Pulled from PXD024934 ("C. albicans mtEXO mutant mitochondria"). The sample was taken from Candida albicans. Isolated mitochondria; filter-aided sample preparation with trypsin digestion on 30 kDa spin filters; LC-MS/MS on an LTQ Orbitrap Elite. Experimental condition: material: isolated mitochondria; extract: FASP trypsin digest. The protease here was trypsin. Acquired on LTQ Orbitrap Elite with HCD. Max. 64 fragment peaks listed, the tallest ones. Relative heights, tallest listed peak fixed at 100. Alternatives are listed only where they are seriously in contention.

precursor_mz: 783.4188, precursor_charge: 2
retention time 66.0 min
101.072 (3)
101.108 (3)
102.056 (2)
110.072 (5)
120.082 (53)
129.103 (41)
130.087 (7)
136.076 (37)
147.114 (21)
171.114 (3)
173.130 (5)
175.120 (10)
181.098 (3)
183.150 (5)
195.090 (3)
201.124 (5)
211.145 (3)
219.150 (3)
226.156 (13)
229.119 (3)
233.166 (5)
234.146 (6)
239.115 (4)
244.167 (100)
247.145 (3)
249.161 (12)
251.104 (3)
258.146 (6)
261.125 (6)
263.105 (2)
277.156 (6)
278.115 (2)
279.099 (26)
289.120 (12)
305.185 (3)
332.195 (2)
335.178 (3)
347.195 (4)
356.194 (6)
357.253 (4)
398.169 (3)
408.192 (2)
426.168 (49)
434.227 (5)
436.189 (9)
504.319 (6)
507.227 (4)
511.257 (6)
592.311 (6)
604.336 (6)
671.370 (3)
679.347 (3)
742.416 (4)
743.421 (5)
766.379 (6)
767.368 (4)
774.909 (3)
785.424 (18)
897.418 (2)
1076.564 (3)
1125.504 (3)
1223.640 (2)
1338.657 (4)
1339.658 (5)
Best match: KVDFSGNTIGIEASK 0.99
Modifications: none
Monoisotopic mass: 1564.8097 Da
Error: +8.5 ppm
Backbone bonds with an ion: 8 of 14
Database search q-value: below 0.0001
Organism: Candida albicans
Stretches of unproven order: K1-V2, S5-I9, G10-I11
Fragment matches: a1 at 101.108, immonium E at 102.056, immonium F at 120.082, y1-H2O at 129.103, y1-NH3 at 130.087, y1 at 147.114, b2-NH3 at 211.145, y2 at 234.146, y3 at 305.185, y4 at 434.227, y6 at 604.336, prec-NH3++ at 774.909, y11 at 1076.564, y12 at 1223.640, y13 at 1338.657, y13 isotope at 1339.658